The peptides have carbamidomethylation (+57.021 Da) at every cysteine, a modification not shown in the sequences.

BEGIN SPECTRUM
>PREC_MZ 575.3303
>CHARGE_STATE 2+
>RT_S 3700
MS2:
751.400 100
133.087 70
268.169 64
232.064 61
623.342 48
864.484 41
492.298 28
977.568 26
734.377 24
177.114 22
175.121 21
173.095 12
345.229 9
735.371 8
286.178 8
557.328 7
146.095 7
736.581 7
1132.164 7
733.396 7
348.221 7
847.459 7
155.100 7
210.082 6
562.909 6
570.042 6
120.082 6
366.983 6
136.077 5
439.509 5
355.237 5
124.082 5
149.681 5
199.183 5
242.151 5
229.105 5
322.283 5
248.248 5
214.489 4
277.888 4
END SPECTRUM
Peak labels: immonium F (120.082), b2 (173.095), y1 (175.121), int LQ (242.151), b3-18 (268.169), b3 (286.178), y3 (345.229), int LLQ (355.237), y4 (492.298), y5 (623.342), y6-17 (734.377), y6 (751.400), y7-17 (847.459), y7 (864.484), y8 (977.568)
Leading candidate: ATLLQMFGLR - 99%
Modifications: none; Elemental formula: C52H88N14O13S; Explained intensity: 59%; Protein: Bone morphogenetic protein 4 (BMP4, P12644); Residues: 59-68; Species: Homo sapiens; Neutral mass: 1148.646 Da

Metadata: The sample originates from Homo sapiens. Ions fragmented via HCD.